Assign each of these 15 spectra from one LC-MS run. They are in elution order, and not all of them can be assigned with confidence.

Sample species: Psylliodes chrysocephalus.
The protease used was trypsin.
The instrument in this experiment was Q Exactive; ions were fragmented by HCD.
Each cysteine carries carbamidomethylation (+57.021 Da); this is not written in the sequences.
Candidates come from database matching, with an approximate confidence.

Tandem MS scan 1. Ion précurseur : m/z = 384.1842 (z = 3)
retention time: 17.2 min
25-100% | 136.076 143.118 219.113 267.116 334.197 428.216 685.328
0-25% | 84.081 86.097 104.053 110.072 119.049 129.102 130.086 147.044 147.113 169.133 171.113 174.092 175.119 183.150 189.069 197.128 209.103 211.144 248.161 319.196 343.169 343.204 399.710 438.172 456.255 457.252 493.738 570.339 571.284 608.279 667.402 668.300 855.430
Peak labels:
Imm-K-NH3: 84.081
Imm-L/I: 86.097
Imm-M: 104.053
Imm-H: 110.072
y1-H2O: 129.102
y1-NH3: 130.086
Imm-Y: 136.076
int(GL-CO): 143.118
y1: 147.113
int(GL): 171.113
int(MG): 189.069
int(HA): 209.103
y2: 248.161
a2: 267.116
y3: 319.196
y6++: 343.169
y7++: 399.710
y8++: 428.216
int(NDHA): 438.172
y4: 456.255
y9++: 493.738
y5: 571.284
y6-NH3: 668.300
y6: 685.328
y8: 855.430
Match: YMGLNDHATK at M+1 - 99%

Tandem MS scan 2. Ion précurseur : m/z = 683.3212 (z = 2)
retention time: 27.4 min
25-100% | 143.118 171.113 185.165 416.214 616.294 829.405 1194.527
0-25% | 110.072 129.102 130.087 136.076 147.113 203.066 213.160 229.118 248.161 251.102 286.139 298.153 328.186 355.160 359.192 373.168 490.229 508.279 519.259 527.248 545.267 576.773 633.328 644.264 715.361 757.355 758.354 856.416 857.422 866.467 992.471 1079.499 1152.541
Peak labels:
y1-H2O: 129.102
y1-NH3: 130.087
Imm-Y: 136.076
a2: 143.118
y1: 147.113
b2: 171.113
int(DS): 203.066
int(LD): 229.118
int(SY): 251.102
b3: 286.139
b4-H2O: 355.160
y3: 359.192
b4: 373.168
y4: 416.214
y5-H2O: 527.248
y6: 616.294
y7: 715.361
y8: 829.405
y9: 992.471
y10: 1079.499
y11: 1194.527
Match: GLDSYNVAEGPDK at M+1 - 99%

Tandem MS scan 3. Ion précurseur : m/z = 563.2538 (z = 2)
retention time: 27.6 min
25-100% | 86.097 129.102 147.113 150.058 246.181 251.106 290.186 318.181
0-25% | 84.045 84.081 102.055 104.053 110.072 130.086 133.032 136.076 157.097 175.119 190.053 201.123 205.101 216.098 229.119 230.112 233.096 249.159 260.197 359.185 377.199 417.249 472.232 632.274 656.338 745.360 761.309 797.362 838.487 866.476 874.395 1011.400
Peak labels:
Imm-E-H2O: 84.045
Imm-K-NH3: 84.081
Imm-L/I: 86.097
Imm-E: 102.055
Imm-M: 104.053
y1: 150.058
a2: 201.123
b2: 229.119
y2-H2O: 233.096
y2: 251.106
b4: 472.232
b5: 632.274
b6: 745.360
b7: 874.395
y8: 1011.400
Match: IDKDCLETM at M+1 - 99%

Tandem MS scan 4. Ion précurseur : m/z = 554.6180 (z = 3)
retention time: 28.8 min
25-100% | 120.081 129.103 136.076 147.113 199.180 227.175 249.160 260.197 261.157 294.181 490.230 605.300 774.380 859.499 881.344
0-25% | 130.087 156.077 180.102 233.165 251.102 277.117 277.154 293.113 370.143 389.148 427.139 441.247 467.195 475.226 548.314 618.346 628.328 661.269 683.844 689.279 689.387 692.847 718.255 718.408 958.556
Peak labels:
y1-H2O: 129.103
y1-NH3: 130.087
Imm-Y: 136.076
y1: 147.113
a2: 249.160
y2: 260.197
b2: 277.154
int(YE): 293.113
int(ECH): 427.139
y10++: 548.314
y5: 618.346
y11++: 628.328
y12-H2O++: 683.844
y6: 689.387
y12++: 692.847
y13++: 774.380
y9: 958.556
Match: IYECHVGIATQELK at M+1 - 99%

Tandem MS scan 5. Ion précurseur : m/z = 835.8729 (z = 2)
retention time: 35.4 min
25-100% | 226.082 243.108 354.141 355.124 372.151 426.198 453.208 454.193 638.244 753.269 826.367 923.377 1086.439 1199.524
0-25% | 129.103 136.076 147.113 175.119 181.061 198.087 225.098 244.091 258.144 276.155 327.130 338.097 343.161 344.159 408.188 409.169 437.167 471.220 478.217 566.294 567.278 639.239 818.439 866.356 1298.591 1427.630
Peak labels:
y1-H2O: 129.103
Imm-Y: 136.076
y1: 147.113
b2-H2O: 225.098
b2-NH3: 226.082
b2: 243.108
int(NE): 244.091
y2-H2O: 258.144
y2: 276.155
int(NEV): 343.161
a3: 344.159
b3-H2O: 354.141
b3-NH3: 355.124
b3: 372.151
b4-H2O: 453.208
b4-NH3: 454.193
b4: 471.220
y4: 478.217
b5-H2O: 566.294
b5-NH3: 567.278
y5: 638.244
y6: 753.269
parent-H2O++: 826.367
y7: 866.356
y8: 923.377
y9: 1086.439
y10: 1199.524
y11: 1298.591
y12: 1427.630
Match: QNEVLYGIDCSDEK at M+1 - 99%

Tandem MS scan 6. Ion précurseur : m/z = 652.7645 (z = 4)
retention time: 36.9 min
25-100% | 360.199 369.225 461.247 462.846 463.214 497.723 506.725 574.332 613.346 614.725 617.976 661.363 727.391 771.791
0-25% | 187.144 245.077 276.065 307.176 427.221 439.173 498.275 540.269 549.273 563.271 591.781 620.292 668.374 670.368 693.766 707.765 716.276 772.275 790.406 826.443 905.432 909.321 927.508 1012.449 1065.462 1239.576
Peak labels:
int(DE): 245.077
int(CD): 276.065
y3: 360.199
b3: 439.173
y4: 461.247
y5: 574.332
b9++: 614.725
y6: 661.363
b10++: 707.765
b16+++: 716.276
b11++: 771.791
y7: 790.406
y8: 905.432
b13++: 909.321
y9: 1065.462
Match: DWHGQHFCCWQCDESLTGQR at M+1 - 99%

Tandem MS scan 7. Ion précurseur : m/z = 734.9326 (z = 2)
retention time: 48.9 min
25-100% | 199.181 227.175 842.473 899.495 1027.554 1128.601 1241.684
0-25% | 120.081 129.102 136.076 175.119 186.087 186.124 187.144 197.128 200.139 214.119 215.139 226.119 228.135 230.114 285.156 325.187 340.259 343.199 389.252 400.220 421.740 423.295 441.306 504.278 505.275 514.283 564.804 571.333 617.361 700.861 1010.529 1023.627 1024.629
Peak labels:
y1: 175.119
int(QG): 186.087
int(IT-CO): 187.144
int(IT-H2O): 197.128
a2: 199.181
int(IT): 215.139
int(PQ): 226.119
b2: 227.175
int(TQ): 230.114
int(ITQ-H2O): 325.187
b3: 340.259
int(ITQ): 343.199
y3: 389.252
int(ITQG): 400.220
y7++: 421.740
b4-H2O: 423.295
b4: 441.306
y4: 504.278
y9-H2O++: 505.275
y9++: 514.283
y10++: 564.804
y5: 617.361
y7: 842.473
y8: 899.495
y9-NH3: 1010.529
y9: 1027.554
y10: 1128.601
y11: 1241.684
Match: IIITQGPQLDTLR at M+1 - 99%

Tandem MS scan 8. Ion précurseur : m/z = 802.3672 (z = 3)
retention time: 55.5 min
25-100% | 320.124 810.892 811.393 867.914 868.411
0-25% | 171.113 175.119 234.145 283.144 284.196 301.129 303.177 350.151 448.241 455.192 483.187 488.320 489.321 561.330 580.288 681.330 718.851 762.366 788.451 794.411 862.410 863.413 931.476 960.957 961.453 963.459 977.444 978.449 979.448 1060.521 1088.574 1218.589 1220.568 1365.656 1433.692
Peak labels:
y1: 175.119
int(WN): 301.129
y2: 303.177
b3: 320.124
int(YW): 350.151
a4: 455.192
b4: 483.187
y4: 580.288
y5: 681.330
y12++: 718.851
y13++: 762.366
y6: 794.411
y14++: 810.892
y14++ M+1: 811.393
y15++: 867.914
y15++ M+1: 868.411
y7: 931.476
y16++: 960.957
y16++ M+1: 961.453
y8: 1060.521
y10: 1218.589
y11: 1365.656
Match: GDFYWNPSAFGTEHITNYQR at M+2 - 99%

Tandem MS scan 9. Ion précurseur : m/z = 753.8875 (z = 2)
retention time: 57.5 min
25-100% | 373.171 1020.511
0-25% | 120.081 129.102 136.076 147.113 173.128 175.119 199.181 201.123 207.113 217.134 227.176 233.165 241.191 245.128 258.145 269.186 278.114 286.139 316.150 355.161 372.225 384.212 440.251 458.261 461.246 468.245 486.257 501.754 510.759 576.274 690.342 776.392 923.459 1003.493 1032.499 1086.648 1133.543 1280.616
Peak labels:
Imm-F: 120.081
a2: 173.128
y1: 175.119
b2: 201.123
int(PF-CO): 217.134
int(PF): 245.128
int(LDG): 286.139
b3: 316.150
b4-H2O: 355.161
b4: 373.171
a5: 458.261
y4: 461.246
b5-H2O: 468.245
b5: 486.257
y9-H2O++: 501.754
y9++: 510.759
y5: 576.274
y7: 776.392
y8: 923.459
y9-NH3: 1003.493
y9: 1020.511
Match: SLDGIPFTVDATNR at M+1 - 99%

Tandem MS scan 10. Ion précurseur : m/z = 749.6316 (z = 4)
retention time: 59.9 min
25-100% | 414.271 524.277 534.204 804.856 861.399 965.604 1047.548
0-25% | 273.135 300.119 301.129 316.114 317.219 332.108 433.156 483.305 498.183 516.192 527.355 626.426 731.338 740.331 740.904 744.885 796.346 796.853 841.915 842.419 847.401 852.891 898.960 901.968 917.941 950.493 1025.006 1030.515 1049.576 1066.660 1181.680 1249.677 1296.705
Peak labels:
a2: 273.135
b2: 301.129
int(EAD): 316.114
y3: 317.219
y9++: 524.277
int(PNDQYL): 731.338
b13++: 740.331
parent-H2O++++: 744.885
b14-NH3++: 796.346
b14-NH3++ M+1: 796.853
b14++: 804.856
b15-NH3++: 852.891
b15++: 861.399
b16++: 917.941
y8: 950.493
y9-NH3: 1030.515
y9: 1047.548
Match: NWNEADGKHNAEIEIILPNDQYLLGK at M+1 - 90%

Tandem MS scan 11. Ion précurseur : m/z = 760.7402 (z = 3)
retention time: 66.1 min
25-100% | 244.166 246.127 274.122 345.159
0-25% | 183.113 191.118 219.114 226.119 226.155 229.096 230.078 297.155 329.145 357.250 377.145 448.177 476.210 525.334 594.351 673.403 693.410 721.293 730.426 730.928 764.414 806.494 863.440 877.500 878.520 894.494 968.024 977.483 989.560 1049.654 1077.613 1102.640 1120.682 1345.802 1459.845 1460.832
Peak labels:
int(AF-CO): 191.118
int(AF): 219.114
int(PQ): 226.119
y2-H2O: 226.155
int(ND): 230.078
y2: 244.166
a2: 246.127
b2: 274.122
int(PQA): 297.155
int(NDV): 329.145
b3: 345.159
y3: 357.250
int(FND): 377.145
y9++: 525.334
y12++: 673.403
int(PVHFLV): 693.410
b6: 721.293
y13++: 730.426
y13++ M+1: 730.928
y16++: 894.494
y17++: 968.024
y9: 1049.654
y10: 1120.682
y12: 1345.802
y13: 1459.845
Match: CLAFNDVNPQAPVHFLVIPK at M+1 - 99%

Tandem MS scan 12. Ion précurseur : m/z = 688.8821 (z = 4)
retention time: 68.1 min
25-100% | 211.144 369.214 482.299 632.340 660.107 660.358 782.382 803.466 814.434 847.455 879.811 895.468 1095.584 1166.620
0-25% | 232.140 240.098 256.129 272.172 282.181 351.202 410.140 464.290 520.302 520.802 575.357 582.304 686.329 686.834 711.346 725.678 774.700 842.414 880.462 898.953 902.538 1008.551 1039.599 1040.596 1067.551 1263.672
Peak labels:
b2: 211.144
y9++: 520.302
y9++ M+1: 520.802
y5: 575.357
y7: 803.466
y8: 902.538
y9: 1039.599
y9 M+1: 1040.596
Match: IPVFRPNVECTNGIIHVIDAPFLK at M+3 - 55% or other - 45%

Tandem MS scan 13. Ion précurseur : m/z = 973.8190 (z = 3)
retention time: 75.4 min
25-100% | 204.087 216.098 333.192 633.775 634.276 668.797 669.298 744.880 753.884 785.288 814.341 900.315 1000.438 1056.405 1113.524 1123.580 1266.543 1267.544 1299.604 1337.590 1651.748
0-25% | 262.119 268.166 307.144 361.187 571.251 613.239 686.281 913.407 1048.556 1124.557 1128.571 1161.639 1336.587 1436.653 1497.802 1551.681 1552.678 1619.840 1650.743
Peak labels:
b3: 262.119
int(PLG): 268.166
y2: 307.144
a4: 333.192
b4: 361.187
y4: 571.251
y5: 686.281
b15-H2O++: 744.880
b15++: 753.884
y6: 814.341
y7: 913.407
y8: 1000.438
b11: 1048.556
y9: 1113.524
b12: 1161.639
y10: 1299.604
b16: 1619.840
Match: FGGVPLGHSPVLEDTIWLSVQDTYCK at M+1 - 99%

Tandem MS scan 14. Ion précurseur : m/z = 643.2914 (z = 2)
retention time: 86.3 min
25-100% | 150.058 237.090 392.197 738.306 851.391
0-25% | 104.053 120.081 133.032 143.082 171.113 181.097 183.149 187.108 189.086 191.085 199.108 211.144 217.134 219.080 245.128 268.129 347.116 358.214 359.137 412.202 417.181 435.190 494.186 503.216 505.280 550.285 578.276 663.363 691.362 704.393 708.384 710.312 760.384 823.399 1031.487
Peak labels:
Imm-M: 104.053
Imm-F: 120.081
y1: 150.058
int(PT-CO): 171.113
int(PT-H2O): 181.097
a2: 183.149
int(TS): 189.086
int(PT): 199.108
b2: 211.144
int(PF-CO): 217.134
y2-H2O: 219.080
y2: 237.090
int(PF): 245.128
int(WC): 347.116
b3: 358.214
int(CPT): 359.137
int(PFF): 392.197
y4-H2O: 417.181
y4: 435.190
int(FWC): 494.186
b4: 505.280
int(PFFW): 578.276
a5: 663.363
b5: 691.362
int(PFFWC): 738.306
a6: 823.399
b6: 851.391
b8-H2O: 1031.487
Match: IPFFWCPTSM - 99%

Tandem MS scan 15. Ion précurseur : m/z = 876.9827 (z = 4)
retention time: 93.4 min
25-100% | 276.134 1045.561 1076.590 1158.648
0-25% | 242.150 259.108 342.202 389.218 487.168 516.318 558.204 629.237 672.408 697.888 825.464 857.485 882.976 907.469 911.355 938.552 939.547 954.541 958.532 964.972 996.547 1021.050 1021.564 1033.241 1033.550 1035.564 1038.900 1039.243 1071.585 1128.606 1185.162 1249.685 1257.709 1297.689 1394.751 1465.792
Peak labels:
int(QL): 242.150
b2-NH3: 259.108
b2: 276.134
int(ILD): 342.202
b3: 389.218
y4: 516.318
y6: 672.408
y13++: 697.888
y16++: 825.464
y8: 857.485
y17++: 882.976
b7: 907.469
y9: 958.532
b27+++: 996.547
y19++: 1021.050
y28+++: 1038.900
y28+++ M+1: 1039.243
y10: 1045.561
y29+++: 1076.590
y21++: 1128.606
y11: 1158.648
y22++: 1185.162
y12: 1257.709
y13: 1394.751
y14: 1465.792
Match: FQLQQYVVKLSQYIDALAHVLSTGQGVILDR at M+2 - 98%